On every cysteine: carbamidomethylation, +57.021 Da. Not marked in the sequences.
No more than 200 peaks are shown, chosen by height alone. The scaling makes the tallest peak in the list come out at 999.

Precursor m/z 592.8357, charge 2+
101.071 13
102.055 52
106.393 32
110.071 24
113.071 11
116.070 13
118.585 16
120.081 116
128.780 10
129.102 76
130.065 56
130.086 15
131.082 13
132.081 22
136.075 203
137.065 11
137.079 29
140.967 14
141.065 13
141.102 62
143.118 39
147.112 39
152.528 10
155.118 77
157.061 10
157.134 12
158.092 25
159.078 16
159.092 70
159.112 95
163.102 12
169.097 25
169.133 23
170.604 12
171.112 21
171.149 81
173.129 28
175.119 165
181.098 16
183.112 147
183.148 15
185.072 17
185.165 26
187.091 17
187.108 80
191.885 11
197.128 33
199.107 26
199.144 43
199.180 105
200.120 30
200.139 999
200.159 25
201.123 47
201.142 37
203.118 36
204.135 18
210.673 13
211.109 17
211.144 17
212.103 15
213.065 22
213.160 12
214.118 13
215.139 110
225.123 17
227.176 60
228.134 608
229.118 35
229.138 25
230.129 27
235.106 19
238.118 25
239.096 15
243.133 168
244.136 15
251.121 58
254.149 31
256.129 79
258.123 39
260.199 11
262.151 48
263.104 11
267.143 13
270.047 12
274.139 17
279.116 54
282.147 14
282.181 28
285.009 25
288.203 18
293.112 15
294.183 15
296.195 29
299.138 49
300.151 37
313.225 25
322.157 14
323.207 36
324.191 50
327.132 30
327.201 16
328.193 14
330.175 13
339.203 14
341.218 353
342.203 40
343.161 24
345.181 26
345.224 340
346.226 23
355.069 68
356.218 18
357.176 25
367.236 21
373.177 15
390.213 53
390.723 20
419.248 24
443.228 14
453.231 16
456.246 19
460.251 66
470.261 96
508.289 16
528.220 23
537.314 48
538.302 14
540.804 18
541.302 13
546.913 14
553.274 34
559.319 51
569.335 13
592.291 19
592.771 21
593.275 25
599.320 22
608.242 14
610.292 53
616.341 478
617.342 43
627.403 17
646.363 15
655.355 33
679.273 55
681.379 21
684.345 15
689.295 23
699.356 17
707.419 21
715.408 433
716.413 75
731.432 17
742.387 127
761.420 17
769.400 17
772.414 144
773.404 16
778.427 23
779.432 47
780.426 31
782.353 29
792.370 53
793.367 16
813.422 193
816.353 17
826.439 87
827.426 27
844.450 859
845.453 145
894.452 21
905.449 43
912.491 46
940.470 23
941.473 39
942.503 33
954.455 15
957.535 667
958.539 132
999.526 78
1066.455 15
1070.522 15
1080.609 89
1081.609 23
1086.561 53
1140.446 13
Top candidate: NLIEVGVDGLR
Reliability: very strong
PTMs: none; Molecular formula: C51H89N15O17; Monoisotopic mass: 1183.6561 Da; Explained intensity: 58%; Source protein: Inosine-5'-monophosphate dehydrogenase (AXG93_4201s1090, A0A176WAX8); Residues: 307-317; Precursor neutral mass: 1183.657 Da
Fragment annotation:
- immonium E, 102.055
- internal GL-CO, 143.118
- y1-NH3, 158.092
- internal GL, 171.112
- y1, 175.119
- internal LI-CO, 199.180
- a2, 200.139
- internal EV-CO, 201.123
- a2 13C, 201.142
- b2-NH3, 211.109
- internal IE-CO, 215.139
- internal IE-H2O, 225.123
- internal LI, 227.176
- b2, 228.134
- internal EV, 229.118
- b2 13C, 229.138
- internal IE, 243.133
- internal IE 13C, 244.136
- y2, 288.203
- a3, 313.225
- b3-H2O, 323.207
- b3-NH3, 324.191
- b3, 341.218
- internal IEV, 342.203
- y3, 345.224
- y3 13C, 346.226
- internal LIE, 356.218
- y4-NH3, 443.228
- b4-NH3, 453.231
- y4, 460.251
- b4, 470.261
- y5, 559.319
- y6-NH3, 599.320
- y6, 616.341
- y6 13C, 617.342
- y7, 715.408
- y7 13C, 716.413
- y8-H2O, 826.439
- y8-NH3, 827.426
- y8, 844.450
- y8 13C, 845.453
- y9, 957.535
- y9 13C, 958.539

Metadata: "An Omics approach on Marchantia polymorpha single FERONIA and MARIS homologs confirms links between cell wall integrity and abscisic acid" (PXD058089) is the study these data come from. Species: Marchantia polymorpha. Conditions of this sample: run type: fraction series; material: thallus with rhizoids; pooled conditions: Tak-1, Tak-2, Mpfer-1, Mpmri-1; extract: strong cation exchange fractionation; fraction: SCX fraction 8. Digestion was done with trypsin. The spectra come from Q Exactive Plus, and fragmentation was by HCD.